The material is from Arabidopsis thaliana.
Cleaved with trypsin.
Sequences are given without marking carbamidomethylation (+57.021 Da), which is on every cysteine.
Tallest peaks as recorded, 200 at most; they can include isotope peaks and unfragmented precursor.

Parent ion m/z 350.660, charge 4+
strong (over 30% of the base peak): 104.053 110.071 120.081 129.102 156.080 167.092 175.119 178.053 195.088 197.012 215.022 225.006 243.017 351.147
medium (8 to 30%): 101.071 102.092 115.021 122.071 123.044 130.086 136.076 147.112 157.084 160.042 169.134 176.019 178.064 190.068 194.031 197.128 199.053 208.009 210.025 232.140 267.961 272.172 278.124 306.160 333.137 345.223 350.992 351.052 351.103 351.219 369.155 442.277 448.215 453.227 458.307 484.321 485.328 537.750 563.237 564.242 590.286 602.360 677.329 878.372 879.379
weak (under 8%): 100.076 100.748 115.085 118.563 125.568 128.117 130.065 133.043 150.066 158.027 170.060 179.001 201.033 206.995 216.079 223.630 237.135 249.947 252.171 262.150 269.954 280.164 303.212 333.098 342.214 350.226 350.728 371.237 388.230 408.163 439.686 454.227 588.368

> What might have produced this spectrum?
MGHPVCQHFMR (confidence 99%)

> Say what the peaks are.
101.071 -> Q immonium, 104.053 -> M immonium, 110.071 -> H immonium, 120.081 -> F immonium, 133.043 -> C(cam) immonium, 175.119 -> y1, 306.160 -> y2, 439.686 -> y6^2, 453.227 -> y3, 454.227 -> y3+i, 537.750 -> y8^2, 590.286 -> y4, 878.372 -> y6, 879.379 -> y6+i

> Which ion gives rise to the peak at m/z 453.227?
For m/z 453.227, the assignment is y3: the last 3 residues (FMR), charge 1+.

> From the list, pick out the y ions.
y1, y2, y3, y4, y6 and y8.

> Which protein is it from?
Zinc finger CCCH domain-containing protein 34 (At3g06410, Q9SQU4), residues 101 to 111 (not unique: other genes encoding it, 2).